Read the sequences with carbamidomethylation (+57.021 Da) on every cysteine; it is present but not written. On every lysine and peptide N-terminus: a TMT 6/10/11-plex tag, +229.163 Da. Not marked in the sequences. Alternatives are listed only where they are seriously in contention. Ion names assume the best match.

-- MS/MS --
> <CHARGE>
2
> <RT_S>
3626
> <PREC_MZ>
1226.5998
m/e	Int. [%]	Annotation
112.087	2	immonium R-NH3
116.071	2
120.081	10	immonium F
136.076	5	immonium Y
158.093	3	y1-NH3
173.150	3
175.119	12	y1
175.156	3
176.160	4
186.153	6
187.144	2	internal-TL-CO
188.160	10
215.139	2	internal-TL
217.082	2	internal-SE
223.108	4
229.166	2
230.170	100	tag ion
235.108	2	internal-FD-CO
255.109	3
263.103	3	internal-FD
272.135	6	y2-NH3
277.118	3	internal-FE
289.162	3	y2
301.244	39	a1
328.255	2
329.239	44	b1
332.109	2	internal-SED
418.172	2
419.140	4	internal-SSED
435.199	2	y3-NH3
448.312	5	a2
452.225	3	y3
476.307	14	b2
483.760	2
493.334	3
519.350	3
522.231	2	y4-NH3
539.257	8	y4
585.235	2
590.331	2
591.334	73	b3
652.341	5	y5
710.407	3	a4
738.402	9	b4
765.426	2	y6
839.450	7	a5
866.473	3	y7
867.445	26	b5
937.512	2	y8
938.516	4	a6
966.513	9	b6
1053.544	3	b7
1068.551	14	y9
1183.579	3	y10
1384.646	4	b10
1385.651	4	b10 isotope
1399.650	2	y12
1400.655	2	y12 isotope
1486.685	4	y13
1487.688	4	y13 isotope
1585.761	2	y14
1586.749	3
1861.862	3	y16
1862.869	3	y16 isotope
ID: VFDFEVSSEDMATLLSYNR - 0.99
Modifications: only the fixed ones
Monoisotopic mass: 2451.1831 Da
Error: +0.8 ppm
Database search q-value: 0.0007
Species: Mus musculus
Order taken from the database: S8-E9

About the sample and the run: Origin (species): Mus musculus. Recorded for this sample: strain: C57BL/6 background; material: tibialis anterior muscle; health: mixed: healthy and Duchenne muscular dystrophy models; multiplexed genotypes: wild type, mdx, mdx52 (3 mice each); fraction: IEF fraction 07. The peptides come from proteins digested with trypsin. The spectra come from Q Exactive, and fragmentation was by HCD.